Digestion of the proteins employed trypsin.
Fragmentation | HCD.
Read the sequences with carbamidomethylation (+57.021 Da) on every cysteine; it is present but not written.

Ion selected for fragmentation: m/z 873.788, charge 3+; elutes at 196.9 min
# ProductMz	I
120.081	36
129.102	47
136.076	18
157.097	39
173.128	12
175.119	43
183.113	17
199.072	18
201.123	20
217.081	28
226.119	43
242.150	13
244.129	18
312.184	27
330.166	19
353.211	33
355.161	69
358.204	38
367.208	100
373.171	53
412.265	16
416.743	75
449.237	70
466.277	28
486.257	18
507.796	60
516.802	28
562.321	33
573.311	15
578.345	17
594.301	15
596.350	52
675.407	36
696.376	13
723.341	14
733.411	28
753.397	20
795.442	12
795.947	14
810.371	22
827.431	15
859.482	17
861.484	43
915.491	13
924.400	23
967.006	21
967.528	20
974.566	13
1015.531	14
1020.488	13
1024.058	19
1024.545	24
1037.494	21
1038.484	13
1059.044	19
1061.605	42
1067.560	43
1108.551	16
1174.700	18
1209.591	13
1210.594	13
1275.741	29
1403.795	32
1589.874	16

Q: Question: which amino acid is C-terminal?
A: Arginine, i.e. R.

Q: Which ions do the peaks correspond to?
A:
- 175.119: y1 +R
- 449.237: y3 +HH
- 562.321: y4 +I
- 675.407: y5 +L
- 861.484: y6 +W
- 974.566: y7 +L
- 1061.605: y8 +S
- 1174.700: y9 +L
- 1275.741: y10 +T
- 1403.795: y11 +Q
- 1589.874: y13 +SV
- 795.442: y13++
- 859.482: y14++ +Q
- 1024.058: y17++ +NSQ
- 1067.560: y18++ +S
- 157.097: b1 +[Carbamyl]-L
- 244.129: b2 +S
- 373.171: b3 +E
- 486.257: b4 +L
- 1015.531: y17-NH3++
- 1059.044: y18-NH3++
- 226.119: b2-H2O
- 355.161: b3-H2O
- 129.102: a1
- 173.128: int(LS-CO)
- 183.113: int(LS-H2O)
- 199.072: int(SE-H2O)
- 201.123: int(LS)
- 217.081: int(SE)
- 330.166: int(SEL)
- 795.947: y13++ iso1

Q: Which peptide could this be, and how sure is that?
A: [Carbamyl]-LSELSNSQQSVQTLSLWLIHHR
Confidence: high

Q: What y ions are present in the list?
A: y1, y3, y4, y5, y6, y7, y8, y9, y10, y11, y13, y14, y17 and y18.